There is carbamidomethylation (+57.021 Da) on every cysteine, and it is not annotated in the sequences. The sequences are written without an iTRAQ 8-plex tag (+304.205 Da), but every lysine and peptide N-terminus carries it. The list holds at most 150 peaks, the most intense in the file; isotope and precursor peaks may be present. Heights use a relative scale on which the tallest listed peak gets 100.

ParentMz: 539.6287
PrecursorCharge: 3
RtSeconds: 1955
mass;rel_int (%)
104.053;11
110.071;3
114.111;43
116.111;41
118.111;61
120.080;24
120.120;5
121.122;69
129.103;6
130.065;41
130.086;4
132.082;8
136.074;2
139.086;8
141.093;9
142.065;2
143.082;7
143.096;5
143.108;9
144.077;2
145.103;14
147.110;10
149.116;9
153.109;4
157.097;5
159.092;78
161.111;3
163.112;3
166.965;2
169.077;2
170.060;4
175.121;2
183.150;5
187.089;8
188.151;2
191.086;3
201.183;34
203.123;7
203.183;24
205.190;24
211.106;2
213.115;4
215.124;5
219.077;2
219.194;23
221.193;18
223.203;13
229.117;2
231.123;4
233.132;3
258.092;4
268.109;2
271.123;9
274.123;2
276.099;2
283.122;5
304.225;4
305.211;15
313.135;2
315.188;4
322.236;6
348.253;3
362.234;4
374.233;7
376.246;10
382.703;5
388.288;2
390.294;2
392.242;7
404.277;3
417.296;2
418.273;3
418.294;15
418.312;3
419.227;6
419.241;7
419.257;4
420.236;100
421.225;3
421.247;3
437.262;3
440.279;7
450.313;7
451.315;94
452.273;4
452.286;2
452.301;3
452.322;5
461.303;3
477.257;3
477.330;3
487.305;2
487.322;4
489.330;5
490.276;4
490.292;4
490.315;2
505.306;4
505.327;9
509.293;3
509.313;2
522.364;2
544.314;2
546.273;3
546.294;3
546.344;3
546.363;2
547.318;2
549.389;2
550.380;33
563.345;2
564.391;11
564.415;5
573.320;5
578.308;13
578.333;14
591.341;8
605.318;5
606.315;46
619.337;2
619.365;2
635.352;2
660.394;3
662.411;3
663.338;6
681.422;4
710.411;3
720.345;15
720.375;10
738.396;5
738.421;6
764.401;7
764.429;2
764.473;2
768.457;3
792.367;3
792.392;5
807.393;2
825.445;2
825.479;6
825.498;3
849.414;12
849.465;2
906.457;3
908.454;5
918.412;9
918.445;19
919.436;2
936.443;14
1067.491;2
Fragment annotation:
| m/z | ion |
|---|---|
| 420.236 | b(1) |
| 451.315 | y(1) |
| 159.092 | imm(W) |
| 121.122 | reporter ion |
| 118.111 | reporter ion |
| 606.315 | b(2) |
| 114.111 | reporter ion |
| 116.111 | reporter ion |
| 550.380 | y(2) |
| 305.211 | whole tag |
| 936.443 | b(5) |
| 849.414 | b(4) |
| 104.053 | imm(M) |
| 392.242 | a(1) |
| 764.401 | a(3) |
| 825.479 | y(5) |
| 120.120 | reporter ion |
| 908.454 | a(5) |
| 792.392 | b(3) |
| 681.422 | y(3) |
| 768.457 | y(4) |
| 1067.491 | b(6) |
| 219.077 | internal SM |
| 276.099 | internal GSM |
Rank 1: DWWGSMVK
P(correct): 0.99
Calculated monoisotopic mass: 1615.8642 Da; Precursor mass error: +0.0 ppm; Intensity explained: 47%; Cleavages seen: 7 of 7; Source protein: Peptidase S1 domain-containing protein (CTRC, A0ABI8A7A9); Measured neutral mass: 1615.864 Da

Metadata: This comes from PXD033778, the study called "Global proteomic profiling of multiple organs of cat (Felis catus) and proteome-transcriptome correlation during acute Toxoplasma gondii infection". The material is from Felis catus. Sample conditions: time: 7 days post-infection. Digestion: trypsin. What were the spectra measured on? TripleTOF 5600.